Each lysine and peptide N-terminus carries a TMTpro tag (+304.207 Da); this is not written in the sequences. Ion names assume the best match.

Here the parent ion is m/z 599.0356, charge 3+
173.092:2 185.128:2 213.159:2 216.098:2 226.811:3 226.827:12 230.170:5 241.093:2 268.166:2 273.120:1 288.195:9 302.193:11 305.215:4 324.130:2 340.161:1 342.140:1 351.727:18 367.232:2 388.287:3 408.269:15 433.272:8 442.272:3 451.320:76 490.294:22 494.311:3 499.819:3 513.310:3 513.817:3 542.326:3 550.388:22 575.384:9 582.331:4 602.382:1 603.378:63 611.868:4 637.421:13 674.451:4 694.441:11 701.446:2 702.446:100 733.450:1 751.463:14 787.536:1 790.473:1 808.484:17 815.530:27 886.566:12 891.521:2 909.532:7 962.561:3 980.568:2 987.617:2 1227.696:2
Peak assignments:
mz,ion
451.320,y1
550.388,y2
637.421,y3
694.441,y4
751.463,y5
808.484,y6
909.532,y7
980.568,y8
433.272,b1
490.294,b2
603.378,b3
702.446,b4
815.530,b5
886.566,b6
987.617,b7
733.450,y5-H2O
367.232,y5-H2O²⁺
790.473,y6-H2O
891.521,y7-H2O
962.561,y8-H2O
1227.696,b11-H2O
575.384,a3
674.451,a4
787.536,a5
173.092,internal AT
185.128,internal LA
213.159,internal IV
216.098,internal TGG
273.120,internal TGGG
305.215,tag ion
Candidates, best first:
  QGIVLATGGGSVK (secure)
Mods: only the fixed ones | Bond coverage: 12 of 12 | Measured neutral mass: 1794.085 Da | Residues the ladder does not order: none

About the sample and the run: Proteolytic enzyme: trypsin. Spectra were acquired on Orbitrap Fusion Lumos.